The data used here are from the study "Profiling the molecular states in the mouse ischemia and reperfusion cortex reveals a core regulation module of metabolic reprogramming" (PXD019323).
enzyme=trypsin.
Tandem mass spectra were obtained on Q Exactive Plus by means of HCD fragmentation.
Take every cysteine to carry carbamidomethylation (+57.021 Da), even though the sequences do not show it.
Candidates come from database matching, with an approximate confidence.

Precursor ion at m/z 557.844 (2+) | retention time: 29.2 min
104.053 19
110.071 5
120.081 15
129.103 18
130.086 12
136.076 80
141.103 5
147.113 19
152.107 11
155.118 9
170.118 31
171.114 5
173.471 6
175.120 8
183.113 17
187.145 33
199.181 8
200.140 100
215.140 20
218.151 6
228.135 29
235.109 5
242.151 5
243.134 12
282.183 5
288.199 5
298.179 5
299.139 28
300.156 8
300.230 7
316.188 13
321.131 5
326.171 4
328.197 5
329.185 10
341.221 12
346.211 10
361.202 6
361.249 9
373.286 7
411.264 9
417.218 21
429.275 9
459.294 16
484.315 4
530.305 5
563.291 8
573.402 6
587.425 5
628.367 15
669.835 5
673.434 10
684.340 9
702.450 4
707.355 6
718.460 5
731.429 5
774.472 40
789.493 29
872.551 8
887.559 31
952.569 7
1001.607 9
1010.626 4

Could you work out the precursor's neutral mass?
1113.673 Da, which is the difference m/z − 1.00728 multiplied by 2.

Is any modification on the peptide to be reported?
Yes. To report: hydroxyisobutyrylation on K5.

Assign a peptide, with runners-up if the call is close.
1. NLITK[hydroxyisobutyryl]LQAK - fairly confident

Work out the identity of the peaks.
- 147.113: y1
- 218.151: y2
- 346.211: y3
- 459.294: y4
- 673.434: y5
- 774.472: y6
- 887.559: y7
- 228.135: b2
- 341.221: b3
- 129.103: y1-H2O
- 130.086: y1-NH3
- 328.197: y3-H2O
- 329.185: y3-NH3
- 200.140: a2
- 411.264: int. ITK[hydroxyisobutyryl]-H2O
- 429.275: int. ITK[hydroxyisobutyryl]

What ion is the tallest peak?
Peak at m/z 200.140, assigned a2: the first 2 residues (NL), charge 1+, minus CO.

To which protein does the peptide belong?
SLIT-ROBO Rho GTPase-activating protein 1 (Srgap1, Q91Z69), residues 451 to 459; the same sequence is also encoded elsewhere (other genes: 2).

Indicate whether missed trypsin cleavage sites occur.
No, none.

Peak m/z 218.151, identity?
m/z 218.151 is identified as y2, representing the last 2 residues (AK), charge 1+.